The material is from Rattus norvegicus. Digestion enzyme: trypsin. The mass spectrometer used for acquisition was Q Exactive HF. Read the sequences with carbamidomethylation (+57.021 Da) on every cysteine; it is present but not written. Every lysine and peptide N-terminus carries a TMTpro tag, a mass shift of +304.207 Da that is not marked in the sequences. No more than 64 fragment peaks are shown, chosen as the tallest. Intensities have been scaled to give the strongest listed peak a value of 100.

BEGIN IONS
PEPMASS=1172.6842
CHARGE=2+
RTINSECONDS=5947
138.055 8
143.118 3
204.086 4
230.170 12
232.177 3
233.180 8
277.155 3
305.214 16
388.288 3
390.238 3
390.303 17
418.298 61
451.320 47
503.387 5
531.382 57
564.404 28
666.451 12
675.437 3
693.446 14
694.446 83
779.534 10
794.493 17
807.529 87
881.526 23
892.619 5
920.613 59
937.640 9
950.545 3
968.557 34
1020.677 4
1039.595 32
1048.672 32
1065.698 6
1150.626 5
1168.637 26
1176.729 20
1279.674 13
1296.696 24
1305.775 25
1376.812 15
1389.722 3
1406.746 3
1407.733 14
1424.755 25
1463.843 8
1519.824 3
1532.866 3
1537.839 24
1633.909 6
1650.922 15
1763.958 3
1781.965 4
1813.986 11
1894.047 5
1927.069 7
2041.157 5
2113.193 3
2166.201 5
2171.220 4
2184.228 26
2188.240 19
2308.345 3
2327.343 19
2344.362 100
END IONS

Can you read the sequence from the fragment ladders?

The precursor sits at m/z 1172.6842 with charge 2+, so the neutral mass is 2343.354 Da.

y series (read from the C-terminus; start 19.018, water plus a proton):
y1 451.320: +432.302 = K(+304.21)
y2 564.404: +113.084 = L/I
y3 693.446: +129.042 = E
y4 794.493: +101.047 = T
y5 881.526: +87.033 = S
y6 968.557: +87.031 = S
y7 1039.595: +71.038 = A
y8 1168.637: +129.042 = E
y9 1296.696: +128.059 = Q
y10 1424.755: +128.059 = Q
y11 1537.839: +113.084 = L/I
y12 1650.922: +113.083 = L/I
y13 1813.986: +163.064 = Y
y14 1927.069: +113.083 = L/I
Last y -> MH+ (whole peptide): 417.29 = L/I with the terminal +304.21

b ions in order from the N-terminus, measured from a proton (1.007):
b1 418.298: +417.291 = L/I with the terminal +304.21
b2 531.382: +113.084 = L/I
b3 694.446: +163.064 = Y
b4 807.529: +113.083 = L/I
b5 920.613: +113.084 = L/I
b6 1048.672: +128.059 = Q
b7 1176.729: +128.057 = Q
b8 1305.775: +129.046 = E
b9 1376.812: +71.037 = A
b10 1463.843: +87.031 = S
b(n) 1894.047: +430.204 = residues left unassigned
The whole peptide (MH+ - H2O) lies 432.30 above the last b ion, matching K(+304.21)

The peptide that matches is LLYLLQQEASSTELK, with a calculated mass of 2343.355 Da. The steps do not tell L from I, so the letters chosen there are not shown by the ladders.

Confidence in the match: 0.99
Fragment ions: {"y1": 451.320, "y2": 564.404, "y3": 693.446, "y4": 794.493, "y5": 881.526, "y6": 968.557, "y7": 1039.595, "y8": 1168.637, "y9": 1296.696, "y10": 1424.755, "y11": 1537.839, "y12": 1650.922, "y13": 1813.986, "y14": 1927.069, "b1": 418.298, "b2": 531.382, "b3": 694.446, "b4": 807.529, "b5": 920.613, "b6": 1048.672, "b7": 1176.729, "b8": 1305.775, "b9": 1376.812, "b10": 1463.843, "b14": 1894.047, "y3-H2O": 675.437, "y6-H2O": 950.545, "y8-H2O": 1150.626, "y9-NH3": 1279.674, "y10-H2O": 1406.746, "y10-NH3": 1407.733, "y11-H2O": 1519.824, "b11-H2O": 1532.866, "b12-H2O": 1633.909, "a1": 390.303, "a2": 503.387, "a3": 666.451, "a4": 779.534, "a5": 892.619, "a6": 1020.677, "precursor": 2344.362, "int. LY": 277.155, "int. LYL": 390.238, "tag ion": 305.214}